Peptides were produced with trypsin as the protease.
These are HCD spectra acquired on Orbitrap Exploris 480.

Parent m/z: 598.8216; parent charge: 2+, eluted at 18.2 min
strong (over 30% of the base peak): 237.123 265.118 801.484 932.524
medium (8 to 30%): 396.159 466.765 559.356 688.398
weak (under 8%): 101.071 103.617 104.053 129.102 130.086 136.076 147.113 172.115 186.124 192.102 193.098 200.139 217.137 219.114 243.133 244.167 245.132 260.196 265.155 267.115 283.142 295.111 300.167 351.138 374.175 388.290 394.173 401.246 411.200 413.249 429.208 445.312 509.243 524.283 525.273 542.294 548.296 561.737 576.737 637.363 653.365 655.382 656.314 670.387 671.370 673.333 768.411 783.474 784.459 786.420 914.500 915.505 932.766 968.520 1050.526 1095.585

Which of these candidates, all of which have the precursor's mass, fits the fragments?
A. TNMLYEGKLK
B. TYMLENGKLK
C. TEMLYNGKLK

Candidate B.

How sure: 0.99
Peak assignments: y1+ = 147.113 | y2+ = 260.196 | y3+ = 388.290 | y4+ = 445.312 | y5+ = 559.356 | y6+ = 688.398 | y7+ = 801.484 | y7++ = 401.246 | y8+ = 932.524 | y8++ = 466.765 | y9+ = 1095.585 | y9++ = 548.296 | b2+ = 265.118 | b3+ = 396.159 | b4+ = 509.243 | b9+ = 1050.526 | y1-H2O+ = 129.102 | y1-NH3+ = 130.086 | y6-H2O+ = 670.387 | y6-NH3+ = 671.370 | y7-H2O+ = 783.474 | y7-NH3+ = 784.459 | a2+ = 237.123 | internal-GK = 186.124 | internal-ML-CO = 217.137 | internal-LE = 243.133 | internal-ML = 245.132 | internal-YM-CO = 267.115 | internal-YM = 295.111 | internal-NGK = 300.167 | internal-MLE = 374.175 | internal-NGKL = 413.249 | internal-ENGK = 429.208 | immonium M = 104.053 | immonium Y = 136.076